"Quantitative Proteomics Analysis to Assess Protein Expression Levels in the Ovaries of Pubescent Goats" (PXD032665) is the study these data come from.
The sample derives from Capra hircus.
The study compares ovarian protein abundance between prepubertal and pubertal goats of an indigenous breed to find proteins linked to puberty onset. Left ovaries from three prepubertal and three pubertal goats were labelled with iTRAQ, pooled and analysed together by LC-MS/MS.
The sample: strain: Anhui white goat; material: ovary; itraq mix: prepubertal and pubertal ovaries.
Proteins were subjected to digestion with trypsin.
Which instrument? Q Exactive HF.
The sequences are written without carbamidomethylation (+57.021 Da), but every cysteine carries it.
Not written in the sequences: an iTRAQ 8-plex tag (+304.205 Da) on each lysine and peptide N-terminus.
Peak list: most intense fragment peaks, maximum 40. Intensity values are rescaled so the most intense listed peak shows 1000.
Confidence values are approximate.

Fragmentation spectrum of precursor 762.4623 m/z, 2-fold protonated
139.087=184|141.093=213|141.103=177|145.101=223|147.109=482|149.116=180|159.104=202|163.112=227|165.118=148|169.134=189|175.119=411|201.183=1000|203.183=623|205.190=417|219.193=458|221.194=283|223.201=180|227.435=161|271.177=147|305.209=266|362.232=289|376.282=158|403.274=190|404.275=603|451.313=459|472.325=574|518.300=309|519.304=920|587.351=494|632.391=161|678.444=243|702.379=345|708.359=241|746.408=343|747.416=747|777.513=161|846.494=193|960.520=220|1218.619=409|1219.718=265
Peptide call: VDLDVGGLK
Chance of being right: 0.99
Other possibilities: none close
Chemical formula: C54[13C]14H118N16[15N]2O20 | Error: -5.2 ppm | Backbone bonds with an ion: 7 of 8 | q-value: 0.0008 | Order taken from the database: none
Peak labels:
- cleaved tag, 305.209
- a1, 376.282
- b1, 404.275
- y1, 451.313
- b2, 519.304
- b3, 632.391
- y4, 678.444
- b4, 747.416
- y5, 777.513
- b5, 846.494
- b7, 960.520